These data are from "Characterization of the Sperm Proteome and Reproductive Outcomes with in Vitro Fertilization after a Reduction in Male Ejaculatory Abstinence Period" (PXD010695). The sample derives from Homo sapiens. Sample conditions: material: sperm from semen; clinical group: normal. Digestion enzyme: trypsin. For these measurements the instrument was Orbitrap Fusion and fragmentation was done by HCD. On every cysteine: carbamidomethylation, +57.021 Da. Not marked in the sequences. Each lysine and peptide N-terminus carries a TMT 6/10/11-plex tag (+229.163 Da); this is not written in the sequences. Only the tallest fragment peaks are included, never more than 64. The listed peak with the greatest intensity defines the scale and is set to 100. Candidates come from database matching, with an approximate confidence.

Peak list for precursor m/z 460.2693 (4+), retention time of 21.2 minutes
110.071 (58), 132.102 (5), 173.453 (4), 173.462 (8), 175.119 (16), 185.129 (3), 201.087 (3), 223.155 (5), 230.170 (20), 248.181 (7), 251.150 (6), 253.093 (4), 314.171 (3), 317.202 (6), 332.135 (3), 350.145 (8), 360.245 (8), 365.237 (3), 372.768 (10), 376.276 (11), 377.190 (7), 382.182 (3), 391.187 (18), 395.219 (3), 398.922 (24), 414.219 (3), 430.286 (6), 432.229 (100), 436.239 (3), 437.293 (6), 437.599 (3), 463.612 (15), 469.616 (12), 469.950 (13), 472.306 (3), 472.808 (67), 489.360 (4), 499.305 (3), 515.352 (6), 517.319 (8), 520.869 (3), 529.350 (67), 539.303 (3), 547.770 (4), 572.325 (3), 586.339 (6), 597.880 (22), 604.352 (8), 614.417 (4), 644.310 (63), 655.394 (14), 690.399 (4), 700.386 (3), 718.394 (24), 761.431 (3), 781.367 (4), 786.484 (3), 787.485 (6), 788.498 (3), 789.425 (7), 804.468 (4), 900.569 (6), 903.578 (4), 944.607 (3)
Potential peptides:
- SDPDHLAELVKR (99%)
PTMs: only the fixed ones
Chemical formula: C75[13C]8H138N20[15N]2O24
Calculated mass: 1837.0463 Da
Error: +1.0 ppm
Explained intensity: 75%
Backbone bonds with an ion: 9 of 11
Protein's organism: Homo sapiens
Neutral mass: 1837.048 Da
Stretches of unproven order: L9-K11
Annotated peaks:
175.119  y1
372.768  y4^2
437.293  y5^2
944.607  y6
472.808  y6^2
529.350  y7^2
597.880  y8^2
398.922  y8^3
655.394  y9^2
469.616  y10^3
761.431  y11^2
317.202  b1
432.229  b2
644.310  b4
781.367  b5
391.187  b5^2
547.770  b8^2
515.352  y2-17
614.417  y3-17
414.219  b2-18
382.182  b5-18^2
185.129  internal-LA
201.087  internal-AE
223.155  internal-HL-28
251.150  internal-HL
253.093  internal-DH
314.171  internal-LAE
350.145  internal-PDH
110.071  imm. H
230.170  whole tag
469.950  y10^3 13C